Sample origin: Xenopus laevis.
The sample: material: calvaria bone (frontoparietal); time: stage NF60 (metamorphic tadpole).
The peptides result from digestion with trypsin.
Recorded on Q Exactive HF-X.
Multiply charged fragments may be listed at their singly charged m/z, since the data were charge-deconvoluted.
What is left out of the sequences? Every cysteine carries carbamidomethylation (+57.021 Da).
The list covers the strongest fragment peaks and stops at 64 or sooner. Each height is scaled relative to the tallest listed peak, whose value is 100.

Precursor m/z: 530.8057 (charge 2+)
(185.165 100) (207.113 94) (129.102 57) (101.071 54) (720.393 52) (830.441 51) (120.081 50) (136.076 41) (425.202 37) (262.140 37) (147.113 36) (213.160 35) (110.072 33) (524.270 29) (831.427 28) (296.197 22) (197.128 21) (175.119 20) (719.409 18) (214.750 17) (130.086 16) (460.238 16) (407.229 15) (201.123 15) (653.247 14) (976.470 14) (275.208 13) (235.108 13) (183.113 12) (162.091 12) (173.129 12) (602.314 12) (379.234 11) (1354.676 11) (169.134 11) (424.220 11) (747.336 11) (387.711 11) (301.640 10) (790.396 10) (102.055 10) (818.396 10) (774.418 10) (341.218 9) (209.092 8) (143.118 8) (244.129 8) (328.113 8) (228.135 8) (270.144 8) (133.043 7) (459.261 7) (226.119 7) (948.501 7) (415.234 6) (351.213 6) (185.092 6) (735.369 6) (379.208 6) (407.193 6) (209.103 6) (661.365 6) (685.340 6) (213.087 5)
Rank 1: LVQPVVYN[Deamidated]K
ID confidence: 0.99
Mods: deamidation on N8; Chemical formula: C50H81N11O14; Calculated monoisotopic mass: 1059.5964 Da; Mass error: +0.4 ppm; Measured neutral mass: 1059.597 Da
Labelled peaks: 101.07 Q immonium, 129.10 y1-H2O, 130.09 y1-NH3, 136.08 Y immonium, 147.11 y1, 185.17 a2, 213.16 b2, 244.13 y2-H2O, 262.14 y2, 296.20 internal-PVV, 341.22 b3, 407.19 y3-H2O, 425.20 y3, 459.26 internal-PVVY, 524.27 y4, 720.39 y6, 831.43 y7-NH3